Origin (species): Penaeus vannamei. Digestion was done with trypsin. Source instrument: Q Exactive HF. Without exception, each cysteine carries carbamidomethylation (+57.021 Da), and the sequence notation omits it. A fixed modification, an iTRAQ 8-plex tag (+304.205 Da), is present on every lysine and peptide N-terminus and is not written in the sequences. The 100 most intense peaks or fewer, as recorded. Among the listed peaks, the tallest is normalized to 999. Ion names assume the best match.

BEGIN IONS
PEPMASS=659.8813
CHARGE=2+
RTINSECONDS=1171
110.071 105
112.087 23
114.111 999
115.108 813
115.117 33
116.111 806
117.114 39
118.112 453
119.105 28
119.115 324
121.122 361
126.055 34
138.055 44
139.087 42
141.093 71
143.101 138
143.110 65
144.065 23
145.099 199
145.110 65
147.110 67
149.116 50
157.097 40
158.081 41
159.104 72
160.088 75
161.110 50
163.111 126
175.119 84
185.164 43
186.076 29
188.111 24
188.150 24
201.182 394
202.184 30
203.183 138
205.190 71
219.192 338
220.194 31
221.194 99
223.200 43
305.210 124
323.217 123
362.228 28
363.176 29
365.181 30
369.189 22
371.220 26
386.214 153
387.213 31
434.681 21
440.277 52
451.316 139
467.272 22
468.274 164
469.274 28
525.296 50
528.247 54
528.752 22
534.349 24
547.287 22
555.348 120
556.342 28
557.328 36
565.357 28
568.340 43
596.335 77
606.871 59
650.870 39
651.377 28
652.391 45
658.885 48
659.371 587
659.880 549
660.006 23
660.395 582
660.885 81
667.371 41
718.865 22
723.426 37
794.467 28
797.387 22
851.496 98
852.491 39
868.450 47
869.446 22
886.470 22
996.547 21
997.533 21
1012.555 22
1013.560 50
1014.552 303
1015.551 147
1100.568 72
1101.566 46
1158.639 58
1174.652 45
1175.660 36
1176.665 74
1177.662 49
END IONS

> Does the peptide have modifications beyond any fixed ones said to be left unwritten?
No modification to report.

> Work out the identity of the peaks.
[(451.316, "y1"), (565.357, "y2"), (652.391, "y3"), (723.426, "y4"), (794.467, "y5"), (851.496, "y6"), (468.274, "b1"), (525.296, "b2"), (596.335, "b3"), (667.371, "b4"), (868.450, "b6"), (440.277, "a1"), (568.340, "a3"), (650.870, "precursor-H2O(2+)"), (659.880, "precursor(2+)"), (305.210, "cleaved tag"), (114.111, "tag reporter"), (115.108, "tag reporter"), (115.117, "tag reporter"), (116.111, "tag reporter"), (117.114, "tag reporter"), (118.112, "tag reporter"), (119.105, "tag reporter"), (119.115, "tag reporter"), (121.122, "tag reporter"), (469.274, "b1 13C"), (651.377, "precursor-H2O(2+) 13C"), (869.446, "b6 13C")]

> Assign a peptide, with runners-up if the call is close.
YGAASNK (firm, 99%)

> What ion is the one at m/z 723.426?
The peak at m/z 723.426 comes from y4, that is, the last 4 residues (ASNK), charge 1+.

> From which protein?
Endothelial differentiation-related factor 1-like protein (C7M84_021064, A0A423SAJ2), residues 44 to 50.

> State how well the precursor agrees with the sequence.
Error in ppm: -1.6 (calculated m/z 659.8824).